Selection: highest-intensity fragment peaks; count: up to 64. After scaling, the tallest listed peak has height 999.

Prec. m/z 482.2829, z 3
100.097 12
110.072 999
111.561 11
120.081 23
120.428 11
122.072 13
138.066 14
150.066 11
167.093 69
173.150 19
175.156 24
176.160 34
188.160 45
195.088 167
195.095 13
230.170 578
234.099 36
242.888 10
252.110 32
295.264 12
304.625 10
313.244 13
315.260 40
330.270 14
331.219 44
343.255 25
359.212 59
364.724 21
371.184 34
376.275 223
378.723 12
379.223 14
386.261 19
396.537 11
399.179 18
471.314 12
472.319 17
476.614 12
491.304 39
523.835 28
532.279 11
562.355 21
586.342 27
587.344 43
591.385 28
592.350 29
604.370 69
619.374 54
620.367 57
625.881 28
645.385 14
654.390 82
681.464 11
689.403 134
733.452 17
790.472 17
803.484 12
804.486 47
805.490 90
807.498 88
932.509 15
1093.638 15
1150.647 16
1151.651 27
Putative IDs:
1. HGGFK[TMT6plex]PTDK[TMT6plex]	high
Theoretical neutral mass: 1443.8240 Da
Bonds covered: 8 of 8
From protein: Creatine kinase M-type (CKM, P00563)
Taxon: Oryctolagus cuniculus
Peak assignments: 110.072 Imm-H | 120.081 Imm-F | 167.093 a2 | 195.088 b2 | 230.170 tag ion | 234.099 b3-H2O | 252.110 b3 | 371.184 a4 | 376.275 y1 | 378.723 b5++ | 399.179 b4 | 491.304 y2 | 523.835 y5++ | 562.355 int GFK[TMT6plex] | 592.350 y3 | 619.374 int GGFK[TMT6plex] | 625.881 y7++ | 645.385 y8-H2O++ | 654.390 y8++ | 689.403 y4

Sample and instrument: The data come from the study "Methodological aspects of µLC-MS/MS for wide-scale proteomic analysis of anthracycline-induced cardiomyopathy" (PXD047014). Material from Oryctolagus cuniculus was analysed. Sample details: strain: New Zealand White; material: left ventricular myocardium; tmt channels: daunorubicin-treated and saline control, 3 animals each. Digestion was done with trypsin. The instrument was Q Exactive, and the fragmentation method was HCD.